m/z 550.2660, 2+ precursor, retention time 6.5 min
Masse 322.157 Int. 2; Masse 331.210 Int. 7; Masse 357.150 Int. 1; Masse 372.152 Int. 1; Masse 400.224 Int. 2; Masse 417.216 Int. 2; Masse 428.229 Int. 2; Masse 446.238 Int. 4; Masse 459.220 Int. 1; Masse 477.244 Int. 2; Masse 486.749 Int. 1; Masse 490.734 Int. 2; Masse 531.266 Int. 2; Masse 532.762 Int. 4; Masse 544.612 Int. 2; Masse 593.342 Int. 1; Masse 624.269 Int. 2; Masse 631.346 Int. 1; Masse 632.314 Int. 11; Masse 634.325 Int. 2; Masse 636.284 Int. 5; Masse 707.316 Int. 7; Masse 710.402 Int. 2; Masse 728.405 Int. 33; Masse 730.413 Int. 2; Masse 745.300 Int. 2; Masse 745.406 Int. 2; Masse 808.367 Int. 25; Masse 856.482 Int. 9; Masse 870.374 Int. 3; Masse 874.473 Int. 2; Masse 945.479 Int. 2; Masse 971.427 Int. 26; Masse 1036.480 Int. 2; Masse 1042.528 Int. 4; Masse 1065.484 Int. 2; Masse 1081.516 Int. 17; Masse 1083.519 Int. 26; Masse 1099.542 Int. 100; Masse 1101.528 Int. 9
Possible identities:
1. KYTAC(+57.02)ETAR (prob. 0.99)
Formula: C45H74N14O16S | Monoisotopic mass: 1098.5128 Da | Error: +4.2 ppm | Share of listed intensity explained: 21% | Bond coverage: 5 of 8 | From protein: Prothrombin (F2, P00734) | Residues: 86-94 | Taxon: Homo sapiens | Peptide ends: one end was not made by the enzyme
Fragment annotation: b4-18 (446.238); y4-17 (459.220); b5 (624.269); y5 (636.284); y6 (707.316); y7 (808.367); y8 (971.427)

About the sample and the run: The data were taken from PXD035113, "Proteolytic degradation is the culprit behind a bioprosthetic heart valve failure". The material is from Homo sapiens. Digested with trypsin. For these measurements the instrument was maXis.